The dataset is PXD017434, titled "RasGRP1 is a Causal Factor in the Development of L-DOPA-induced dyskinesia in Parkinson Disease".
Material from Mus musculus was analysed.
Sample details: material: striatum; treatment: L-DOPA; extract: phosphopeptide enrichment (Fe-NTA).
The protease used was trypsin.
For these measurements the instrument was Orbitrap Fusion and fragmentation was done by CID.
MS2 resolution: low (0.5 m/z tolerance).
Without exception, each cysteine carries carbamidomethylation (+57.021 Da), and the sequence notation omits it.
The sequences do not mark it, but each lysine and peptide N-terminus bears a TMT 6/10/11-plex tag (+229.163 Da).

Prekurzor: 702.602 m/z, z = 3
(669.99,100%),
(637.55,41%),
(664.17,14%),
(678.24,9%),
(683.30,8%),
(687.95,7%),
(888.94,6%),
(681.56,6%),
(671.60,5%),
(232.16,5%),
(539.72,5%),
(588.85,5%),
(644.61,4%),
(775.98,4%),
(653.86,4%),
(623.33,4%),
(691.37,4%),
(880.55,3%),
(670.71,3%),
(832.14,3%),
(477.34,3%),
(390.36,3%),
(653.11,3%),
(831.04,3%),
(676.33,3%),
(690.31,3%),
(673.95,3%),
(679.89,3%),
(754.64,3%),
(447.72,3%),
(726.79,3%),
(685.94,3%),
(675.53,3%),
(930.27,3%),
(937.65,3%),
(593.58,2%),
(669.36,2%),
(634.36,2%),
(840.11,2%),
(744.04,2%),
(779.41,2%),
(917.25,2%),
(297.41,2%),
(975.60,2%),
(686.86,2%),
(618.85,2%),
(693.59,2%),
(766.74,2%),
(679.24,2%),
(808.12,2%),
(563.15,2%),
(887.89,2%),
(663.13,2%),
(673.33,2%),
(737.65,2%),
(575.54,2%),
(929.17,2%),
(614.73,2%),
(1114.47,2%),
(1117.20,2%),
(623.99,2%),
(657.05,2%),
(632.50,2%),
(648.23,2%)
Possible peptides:
1. LIHGEDS[+79.9663]DS[+79.9663]EGDDDGR	99%
Bonds covered: 6 of 15 | Order taken from the database: L1-H3, G4-E5, D6-D8, S9-E10, G11-D13, G15-R16
Labelled peaks: 232.16 [y2 +GR], 634.36 [y6], 930.27 [y8 +S[+79.9663]E], 664.17 [y11++ +DS[+79.9663]D], 593.58 [b3 +LIH], 779.41 [b5 +GE], 880.55 [b13++], 679.89 [y12-H3PO4++], 539.72 [b8-H3PO4++], 623.33 [b9-H3PO4++], 687.95 [b10-H3PO4++], 888.94 [b14-H3PO4++], 669.99 [p-H3PO4+++]